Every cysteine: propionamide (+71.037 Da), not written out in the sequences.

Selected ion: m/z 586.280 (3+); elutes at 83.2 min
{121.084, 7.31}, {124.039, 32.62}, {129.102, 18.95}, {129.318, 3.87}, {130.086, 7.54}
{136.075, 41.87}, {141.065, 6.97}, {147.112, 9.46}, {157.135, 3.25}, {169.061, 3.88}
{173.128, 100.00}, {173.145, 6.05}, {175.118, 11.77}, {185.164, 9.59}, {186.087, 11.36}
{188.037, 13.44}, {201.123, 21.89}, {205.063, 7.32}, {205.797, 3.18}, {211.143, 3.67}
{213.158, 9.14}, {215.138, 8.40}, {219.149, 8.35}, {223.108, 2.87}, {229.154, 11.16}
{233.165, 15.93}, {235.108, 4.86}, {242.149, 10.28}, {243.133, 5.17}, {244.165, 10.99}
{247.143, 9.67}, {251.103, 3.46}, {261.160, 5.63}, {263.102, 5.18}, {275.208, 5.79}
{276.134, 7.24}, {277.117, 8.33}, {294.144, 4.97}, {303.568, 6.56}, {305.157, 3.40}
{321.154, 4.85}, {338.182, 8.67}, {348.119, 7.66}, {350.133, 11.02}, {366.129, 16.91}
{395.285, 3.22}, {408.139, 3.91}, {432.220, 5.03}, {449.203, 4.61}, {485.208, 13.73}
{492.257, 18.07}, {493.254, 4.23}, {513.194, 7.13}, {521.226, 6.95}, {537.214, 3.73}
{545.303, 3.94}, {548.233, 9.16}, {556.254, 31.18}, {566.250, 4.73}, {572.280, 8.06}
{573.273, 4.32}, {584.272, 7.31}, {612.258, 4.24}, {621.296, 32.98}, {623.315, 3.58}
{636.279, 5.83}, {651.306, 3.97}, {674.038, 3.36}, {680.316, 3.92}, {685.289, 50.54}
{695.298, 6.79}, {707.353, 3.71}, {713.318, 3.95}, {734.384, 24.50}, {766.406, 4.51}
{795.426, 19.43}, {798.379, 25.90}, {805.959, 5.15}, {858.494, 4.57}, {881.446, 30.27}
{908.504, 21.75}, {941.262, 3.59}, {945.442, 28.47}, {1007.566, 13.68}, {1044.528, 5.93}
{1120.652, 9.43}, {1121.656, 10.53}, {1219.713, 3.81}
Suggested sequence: SIYSDFVFLEAM[+15.9949]YR (high)
Molecular formula: C82H117N17O24S | Explained intensity: 53% | Measured neutral mass: 1755.818 Da | Order not fixed by the main ion series: S1-I2, Y3-D5
Fragment assignments:
- immonium Y, 136.075
- a2, 173.128
- y1, 175.118
- b2, 201.123
- y2-NH3, 321.154
- y2, 338.182
- int. EAM[+15.9949], 348.119
- int. SDF, 350.133
- int. YSD, 366.129
- int. SDFV, 449.203
- y3, 485.208
- y4-CH4SO, 492.257
- int. YSDF, 513.194
- b5-H2O, 548.233
- y4, 556.254
- b5, 566.250
- y5-CH4SO, 621.296
- y5, 685.289
- b6-H2O, 695.298
- b6, 713.318
- y6-CH4SO, 734.384
- y6, 798.379
- y7-CH4SO, 881.446
- y7, 945.442
- y8, 1044.528
Looks chimeric with: GM[+15.9949]GGAFVLVLYDEIKK (3+), giving y1 147.112, b2 205.063, y2 275.208, b6 537.214, b7 636.279, y6 795.426, y7 908.504, y9 1120.652

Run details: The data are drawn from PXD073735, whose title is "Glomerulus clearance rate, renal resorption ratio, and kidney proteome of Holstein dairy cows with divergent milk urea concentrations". The sample was prepared from Bos taurus. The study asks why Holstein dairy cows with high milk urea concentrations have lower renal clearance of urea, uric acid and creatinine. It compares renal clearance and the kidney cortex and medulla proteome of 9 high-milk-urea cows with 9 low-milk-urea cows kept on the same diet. The sample: strain: German Holstein; material: kidney cortex and medulla; medium: total mixed ration, 15% crude protein. Digested with trypsin. Tandem mass spectra were obtained on Q Exactive HF.